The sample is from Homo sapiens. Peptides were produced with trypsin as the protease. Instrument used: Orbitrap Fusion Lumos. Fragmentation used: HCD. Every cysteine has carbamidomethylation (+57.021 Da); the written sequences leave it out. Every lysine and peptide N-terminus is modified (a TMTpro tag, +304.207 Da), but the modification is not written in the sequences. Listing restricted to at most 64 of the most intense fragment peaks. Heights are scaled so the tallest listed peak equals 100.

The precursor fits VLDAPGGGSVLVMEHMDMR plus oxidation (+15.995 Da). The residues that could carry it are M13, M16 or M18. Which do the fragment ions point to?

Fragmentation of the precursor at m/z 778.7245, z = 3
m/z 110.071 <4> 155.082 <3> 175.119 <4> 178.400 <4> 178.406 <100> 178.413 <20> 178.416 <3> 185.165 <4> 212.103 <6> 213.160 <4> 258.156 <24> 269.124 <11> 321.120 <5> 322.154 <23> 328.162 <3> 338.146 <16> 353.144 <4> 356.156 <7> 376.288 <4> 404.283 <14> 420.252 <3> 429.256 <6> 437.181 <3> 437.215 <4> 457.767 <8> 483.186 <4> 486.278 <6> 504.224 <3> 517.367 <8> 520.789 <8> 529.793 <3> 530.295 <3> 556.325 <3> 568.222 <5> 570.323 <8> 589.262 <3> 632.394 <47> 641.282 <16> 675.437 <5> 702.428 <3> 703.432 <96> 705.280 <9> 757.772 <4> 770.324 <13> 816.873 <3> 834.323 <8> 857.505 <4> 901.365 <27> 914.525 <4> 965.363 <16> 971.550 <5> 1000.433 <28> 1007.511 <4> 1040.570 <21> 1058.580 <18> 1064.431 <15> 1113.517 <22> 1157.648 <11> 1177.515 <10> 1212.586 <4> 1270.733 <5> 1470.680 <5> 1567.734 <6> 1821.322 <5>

Result: site M18, VLDAPGGGSVLVMEHMDM[+15.9949]R. Ion evidence (y(2) at 322.154 and y(3) at 437.181) fits M18, not M16. What is seen for y(2) at 322.154, y(5) at 705.280 and y(6) at 834.323 fits M18 and does not fit M13.

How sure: firm, 99%
Assignments: b(4) (703.432); b(3) (632.394); y(8)-CH4SO (1000.433); y(7)-CH4SO (901.365); y(2)-CH4SO (258.156); y(2) (322.154); y(9)-CH4SO (1113.517); b(9)-H2O (1040.570); b(9) (1058.580); y(7) (965.363); y(5)-CH4SO (641.282); y(8) (1064.431); b(1) (404.283); y(6)-CH4SO (770.324); b(10) (1157.648); PGGG internal (269.124); y(9) (1177.515); y(5) (705.280); y(6) (834.323); b(2) (517.367); PGGGS internal (356.156); PGG internal (212.103); y(15)-CH4SO (1567.734); b(11) (1270.733); y(4) (568.222); y(14)-CH4SO (1470.680); a(4) (675.437); b(8) (971.550); y(1) (175.119); b(6) (857.505); VL-CO internal (185.165); immonium H (110.071); y(10)-CH4SO (1212.586); VL internal (213.160); b(7) (914.525); a(1) (376.288); y(7)(2+) (483.186); y(5)(2+) (353.144); PG internal (155.082); y(4)-CH4SO (504.224); y(9)(2+) (589.262); y(3) (437.181)